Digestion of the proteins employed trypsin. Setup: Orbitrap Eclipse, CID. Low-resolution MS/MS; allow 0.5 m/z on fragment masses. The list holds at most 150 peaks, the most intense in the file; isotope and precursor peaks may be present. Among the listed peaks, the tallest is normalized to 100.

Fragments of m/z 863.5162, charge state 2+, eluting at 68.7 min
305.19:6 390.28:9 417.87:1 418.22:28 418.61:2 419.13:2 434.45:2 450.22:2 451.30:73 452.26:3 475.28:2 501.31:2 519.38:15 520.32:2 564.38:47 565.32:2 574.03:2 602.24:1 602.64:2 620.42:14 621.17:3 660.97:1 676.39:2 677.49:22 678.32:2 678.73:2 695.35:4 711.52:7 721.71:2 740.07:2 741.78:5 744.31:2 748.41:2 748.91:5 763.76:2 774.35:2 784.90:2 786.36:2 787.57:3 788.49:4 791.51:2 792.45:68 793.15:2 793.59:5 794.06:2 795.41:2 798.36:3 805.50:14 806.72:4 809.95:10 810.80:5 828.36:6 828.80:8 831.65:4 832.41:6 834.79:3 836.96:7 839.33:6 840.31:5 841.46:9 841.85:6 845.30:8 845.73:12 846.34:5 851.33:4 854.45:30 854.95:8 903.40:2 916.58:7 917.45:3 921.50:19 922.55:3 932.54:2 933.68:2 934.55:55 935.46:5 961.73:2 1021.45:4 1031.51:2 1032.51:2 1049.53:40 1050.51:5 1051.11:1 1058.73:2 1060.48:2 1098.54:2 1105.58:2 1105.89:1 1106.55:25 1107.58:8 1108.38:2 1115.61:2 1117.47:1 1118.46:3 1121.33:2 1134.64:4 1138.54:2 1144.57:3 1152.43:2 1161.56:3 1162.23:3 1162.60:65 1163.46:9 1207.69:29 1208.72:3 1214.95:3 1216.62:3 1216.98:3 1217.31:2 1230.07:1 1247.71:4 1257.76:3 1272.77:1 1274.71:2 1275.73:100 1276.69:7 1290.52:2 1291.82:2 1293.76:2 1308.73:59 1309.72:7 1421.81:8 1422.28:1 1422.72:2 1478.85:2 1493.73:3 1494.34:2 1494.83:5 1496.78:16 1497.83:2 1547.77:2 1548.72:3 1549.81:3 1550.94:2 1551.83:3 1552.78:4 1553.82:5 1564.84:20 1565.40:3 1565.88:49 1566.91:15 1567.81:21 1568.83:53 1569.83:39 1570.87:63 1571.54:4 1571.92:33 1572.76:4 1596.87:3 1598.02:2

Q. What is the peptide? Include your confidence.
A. (tmtpro)-LTTGDEQIIK(tmtpro) (confidence 0.99)

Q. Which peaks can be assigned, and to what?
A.
  451.30 y1
  564.38 y2
  805.50 y4
  934.55 y5
  1106.55 y7
  1207.69 y8
  1308.73 y9
  418.22 b1
  519.38 b2
  620.42 b3
  792.45 b5
  921.50 b6
  1162.60 b8
  1275.73 b9
  787.57 y4-H2O
  788.49 y4-NH3
  916.58 y5-H2O
  501.31 b2-H2O
  1144.57 b8-H2O
  1257.76 b9-H2O
  390.28 a1
  1134.64 a8
  1247.71 a9
  677.49 y3 or b4
  1049.53 y6 or b7
  854.45 precursor-H2O²⁺
  452.26 y1 iso1
  520.32 b2 iso1
  565.32 y2 iso1
  922.55 b6 iso1
  935.46 y5 iso1
  1107.58 y7 iso1
  1163.46 b8 iso1
  1208.72 y8 iso1
  1276.69 b9 iso1
  1309.72 y9 iso1